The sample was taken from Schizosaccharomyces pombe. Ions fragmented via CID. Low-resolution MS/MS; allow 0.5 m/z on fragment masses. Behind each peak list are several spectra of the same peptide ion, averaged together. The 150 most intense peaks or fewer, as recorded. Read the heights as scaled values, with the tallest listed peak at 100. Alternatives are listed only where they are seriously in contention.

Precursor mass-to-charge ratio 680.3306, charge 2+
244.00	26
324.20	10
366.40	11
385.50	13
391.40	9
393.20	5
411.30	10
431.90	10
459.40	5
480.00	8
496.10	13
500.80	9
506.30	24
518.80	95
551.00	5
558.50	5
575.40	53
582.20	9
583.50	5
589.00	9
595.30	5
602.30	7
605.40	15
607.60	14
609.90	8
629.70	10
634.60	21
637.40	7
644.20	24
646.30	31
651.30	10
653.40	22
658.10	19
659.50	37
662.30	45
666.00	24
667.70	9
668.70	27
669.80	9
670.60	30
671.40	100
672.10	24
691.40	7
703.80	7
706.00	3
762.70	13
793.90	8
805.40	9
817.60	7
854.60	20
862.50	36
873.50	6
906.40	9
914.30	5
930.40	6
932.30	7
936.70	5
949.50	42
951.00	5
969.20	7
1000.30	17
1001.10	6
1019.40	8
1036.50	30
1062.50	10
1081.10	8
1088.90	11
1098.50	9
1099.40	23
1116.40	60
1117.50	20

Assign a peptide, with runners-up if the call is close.
Q[Gln->pyro-Glu]VISSGNGQDFPK
Reliability: 0.99
Lower-ranked matches: none in contention

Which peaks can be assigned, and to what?
244.00 [y2]; 391.40 [y3]; 506.30 [y4]; 634.60 [y5]; 691.40 [y6]; 805.40 [y7]; 862.50 [y8]; 431.90 [y8^2]; 949.50 [y9]; 1036.50 [y10]; 518.80 [y10^2]; 575.40 [y11^2]; 324.20 [b3]; 411.30 [b4]; 854.60 [b9]; 1116.40 [b11]; 1019.40 [y10-NH3]; 393.20 [b4-H2O]; 651.30 [b7-H2O]; 1098.50 [b11-H2O]; 671.40 [p-H2O^2]; 1117.50 [b11 13C]

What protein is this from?
Peptidyl-prolyl cis-trans isomerase (fkh1, O42993), residues 6 to 18.

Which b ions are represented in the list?
b3, b4, b9 and b11.

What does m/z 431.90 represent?
You are looking at y8^2 at m/z 431.90, which corresponds to the last 8 residues (GNGQDFPK), charge 2+.

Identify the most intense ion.
mz=671.40; ion=p-H2O^2; description=the whole peptide after loss of water